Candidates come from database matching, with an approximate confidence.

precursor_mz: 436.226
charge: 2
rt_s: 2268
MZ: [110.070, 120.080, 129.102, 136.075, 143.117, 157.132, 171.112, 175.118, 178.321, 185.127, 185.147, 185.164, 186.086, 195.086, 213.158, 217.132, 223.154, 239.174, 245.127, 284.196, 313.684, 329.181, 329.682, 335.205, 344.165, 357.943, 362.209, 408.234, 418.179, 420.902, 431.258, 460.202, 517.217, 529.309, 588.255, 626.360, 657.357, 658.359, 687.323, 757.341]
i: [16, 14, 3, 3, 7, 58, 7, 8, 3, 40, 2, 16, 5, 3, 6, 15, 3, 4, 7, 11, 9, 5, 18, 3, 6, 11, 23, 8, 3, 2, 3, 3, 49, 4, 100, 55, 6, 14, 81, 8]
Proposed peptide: ALVAGC[Nethylmaleimide]GR
P(correct): 99%
Modified residues: N-ethylmaleimide on C6; Elemental formula: C36H62N12O11S; Calculated mass: 870.4382 Da; Matched intensity: 61%; Backbone bonds with an ion: 4 of 7; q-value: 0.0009; Precursor neutral mass: 870.437 Da; Residues the ladder does not order: A1-L2, G5-G7
What each peak is:
| m/z | ion |
|---|---|
| 588.255 | y5 |
| 687.323 | y6 |
| 157.132 | a2 |
| 517.217 | y4 |
| 185.127 | b2 |
| 185.164 | int(LV-CO) |
| 284.196 | b3 |
| 175.118 | y1 |
| 143.117 | int(VA-CO) |
| 171.112 | int(VA) |
| 344.165 | y6²⁺ |
| 213.158 | int(LV) |

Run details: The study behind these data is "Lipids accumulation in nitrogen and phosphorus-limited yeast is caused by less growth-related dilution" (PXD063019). Species listed for the study: Yarrowia lipolytica and Rhodotorula toruloides. Sample details: strain: IFO0880; material: cells; method: label-free data-dependent acquisition, Orbitrap Fusion Lumos. The enzyme used for digestion was trypsin. How were the ions fragmented? By HCD.